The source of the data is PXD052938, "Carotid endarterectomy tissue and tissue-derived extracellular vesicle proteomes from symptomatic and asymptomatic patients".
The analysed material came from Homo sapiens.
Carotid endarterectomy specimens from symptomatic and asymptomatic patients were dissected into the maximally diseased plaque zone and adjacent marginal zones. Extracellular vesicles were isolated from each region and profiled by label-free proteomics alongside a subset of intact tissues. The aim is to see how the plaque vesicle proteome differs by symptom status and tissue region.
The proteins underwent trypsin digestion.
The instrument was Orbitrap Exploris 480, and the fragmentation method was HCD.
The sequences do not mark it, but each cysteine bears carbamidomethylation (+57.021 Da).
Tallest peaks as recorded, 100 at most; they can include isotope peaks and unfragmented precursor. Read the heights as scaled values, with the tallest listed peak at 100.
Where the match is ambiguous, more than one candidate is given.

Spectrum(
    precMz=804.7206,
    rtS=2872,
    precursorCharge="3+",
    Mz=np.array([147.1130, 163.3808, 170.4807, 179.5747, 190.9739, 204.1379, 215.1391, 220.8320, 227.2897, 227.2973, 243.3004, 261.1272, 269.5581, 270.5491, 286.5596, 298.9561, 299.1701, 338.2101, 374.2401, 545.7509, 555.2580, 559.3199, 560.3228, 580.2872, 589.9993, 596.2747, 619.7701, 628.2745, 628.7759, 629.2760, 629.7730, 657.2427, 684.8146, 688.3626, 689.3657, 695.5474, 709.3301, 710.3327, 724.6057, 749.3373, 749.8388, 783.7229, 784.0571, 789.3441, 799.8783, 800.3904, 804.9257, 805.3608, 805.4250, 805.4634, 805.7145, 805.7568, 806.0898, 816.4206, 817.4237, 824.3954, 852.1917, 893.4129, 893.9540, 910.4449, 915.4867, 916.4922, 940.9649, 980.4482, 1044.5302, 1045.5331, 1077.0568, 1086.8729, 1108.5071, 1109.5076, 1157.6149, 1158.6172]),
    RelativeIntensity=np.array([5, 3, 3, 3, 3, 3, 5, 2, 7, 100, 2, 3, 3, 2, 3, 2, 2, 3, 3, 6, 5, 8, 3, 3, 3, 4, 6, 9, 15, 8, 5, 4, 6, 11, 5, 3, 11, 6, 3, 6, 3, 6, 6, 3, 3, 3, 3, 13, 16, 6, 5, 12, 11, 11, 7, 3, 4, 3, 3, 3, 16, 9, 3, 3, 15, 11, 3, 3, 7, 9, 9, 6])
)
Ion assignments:
m/z 147.11: y1 +K
m/z 374.24: y3 +NL
m/z 559.32: y5 +GQ
m/z 688.36: y6 +E
m/z 816.42: y7 +Q
m/z 915.49: y8 +V
m/z 1044.53: y9 +E
m/z 1157.61: y10 +I
m/z 580.29: b4
m/z 709.33: b5 +E
m/z 893.41: b7 +PS
m/z 980.45: b8 +S
m/z 1108.51: b9 +Q
m/z 628.27: b10++ +M(ox)
m/z 684.81: b11++ +I
m/z 749.34: b12++ +E
m/z 545.75: b9-H2O++
m/z 560.32: y5 13C
m/z 689.37: y6 13C
m/z 710.33: b5 13C
m/z 749.84: b12++ 13C
m/z 817.42: y7 13C
m/z 916.49: y8 13C
m/z 1045.53: y9 13C
m/z 1109.51: b9 13C
m/z 1158.62: y10 13C
Peptide candidates:
#1 EFRFEPSSQM(ox)IEVQEGQNLK 0.99
Elemental formula: C104H162N28O36S; Order not fixed by the main ion series: E1-F4, P6-S7, G16-Q17, N18-L19